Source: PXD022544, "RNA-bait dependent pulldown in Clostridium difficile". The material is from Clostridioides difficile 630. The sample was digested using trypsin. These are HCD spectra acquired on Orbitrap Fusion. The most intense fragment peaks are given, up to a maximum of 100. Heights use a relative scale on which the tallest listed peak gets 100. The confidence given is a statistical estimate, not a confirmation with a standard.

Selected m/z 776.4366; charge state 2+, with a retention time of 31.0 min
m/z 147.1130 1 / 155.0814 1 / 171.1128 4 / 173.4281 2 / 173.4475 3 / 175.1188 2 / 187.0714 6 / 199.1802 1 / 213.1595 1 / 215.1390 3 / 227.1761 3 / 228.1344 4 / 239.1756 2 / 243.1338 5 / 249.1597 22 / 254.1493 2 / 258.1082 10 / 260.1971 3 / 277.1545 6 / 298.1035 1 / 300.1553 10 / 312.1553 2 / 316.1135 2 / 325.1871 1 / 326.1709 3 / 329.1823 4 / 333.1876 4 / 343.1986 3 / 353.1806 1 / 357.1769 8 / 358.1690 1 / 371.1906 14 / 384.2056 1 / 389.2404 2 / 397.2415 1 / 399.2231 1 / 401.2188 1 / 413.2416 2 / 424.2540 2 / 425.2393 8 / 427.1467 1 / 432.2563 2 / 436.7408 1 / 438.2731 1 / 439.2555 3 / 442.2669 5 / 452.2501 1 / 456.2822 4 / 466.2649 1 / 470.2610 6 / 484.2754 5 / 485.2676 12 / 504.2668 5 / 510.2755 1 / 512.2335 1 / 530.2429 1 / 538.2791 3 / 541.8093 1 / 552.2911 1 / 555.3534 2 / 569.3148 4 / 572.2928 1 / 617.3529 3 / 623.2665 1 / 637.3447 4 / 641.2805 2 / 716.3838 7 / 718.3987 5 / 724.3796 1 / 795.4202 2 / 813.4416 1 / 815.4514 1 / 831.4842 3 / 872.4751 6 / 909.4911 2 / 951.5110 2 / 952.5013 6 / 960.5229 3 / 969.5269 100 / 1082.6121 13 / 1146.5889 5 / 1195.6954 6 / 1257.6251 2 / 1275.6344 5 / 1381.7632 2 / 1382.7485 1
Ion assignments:
175.1188  y1 +R
333.1876  y3 +SA
432.2563  y4 +V
569.3148  y5 +H
716.3838  y6 +F
815.4514  y7 +V
872.4751  y8 +G
436.7408  y8++
969.5269  y9 +P
485.2676  y9++
1082.6121  y10 +L
541.8093  y10++
1195.6954  y11 +L
1381.7632  y13 +GE
171.1128  b2 +VA
228.1344  b3 +G
357.1769  b4 +E
470.2610  b5 +L
552.2911  y5-NH3
399.2231  y7-H2O++
951.5110  y9-H2O
952.5013  y9-NH3
452.2501  b5-H2O
329.1823  a4
442.2669  a5
155.0814  PG internal
187.0714  GE internal
199.1802  LL-CO internal
215.1390  EL-CO internal
227.1761  LL internal
243.1338  EL internal
254.1493  PGV internal
258.1082  AGE internal
300.1553  GEL internal
371.1906  AGEL internal
384.2056  VFH internal
401.2188  PGVF internal
413.2416  GELL internal
538.2791  PGVFH internal
637.3447  PGVFHV internal
Peptide call: VAGELLPGVFHVSAR
Probability correct: 99%
Competing matches: n/a
Calculated mass: 1550.8569 Da | Mass error: +1.1 ppm | Intensity explained: 68% | Protein match: Pyruvate:ferredoxin oxidoreductase (pfo, Q183B6) | Organism: Clostridioides difficile | Precursor neutral mass: 1550.859 Da
Another precursor seems to contribute: YLEGEELTIDELK [z=2] - y1 147.1130, y2 260.1971, b2 277.1545, y3 389.2404, y4 504.2668, y5 617.3529, y6 718.3987, y7 831.4842, y8 960.5229, y10 1146.5889, y11 1275.6344